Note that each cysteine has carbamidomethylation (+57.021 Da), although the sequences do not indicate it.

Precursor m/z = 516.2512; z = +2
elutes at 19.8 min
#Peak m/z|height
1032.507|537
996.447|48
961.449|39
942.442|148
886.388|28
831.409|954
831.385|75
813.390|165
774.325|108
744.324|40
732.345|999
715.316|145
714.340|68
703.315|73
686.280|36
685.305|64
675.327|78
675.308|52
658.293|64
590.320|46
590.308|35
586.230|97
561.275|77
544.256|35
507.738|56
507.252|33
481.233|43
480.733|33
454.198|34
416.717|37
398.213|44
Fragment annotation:
398.213,y3
561.275,y4
675.327,y5
732.345,y6
831.409,y7
480.733,y8(2+)
544.256,y4-NH3
658.293,y5-NH3
715.316,y6-NH3
942.442,y8-H2O
454.198,b5-NH3
507.252,parent-H2O(2+)
507.738,parent-NH3(2+)
Match: AEVGNYNHK (0.99)
Modifications: none
Calculated mass: 1030.4832 Da
Share of listed intensity explained: 63%
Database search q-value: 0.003
Order not fixed by the main ion series: N7-K9

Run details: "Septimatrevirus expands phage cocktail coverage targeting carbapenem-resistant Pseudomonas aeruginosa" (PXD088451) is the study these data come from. The proteins underwent trypsin digestion. Spectra from timsTOF HT.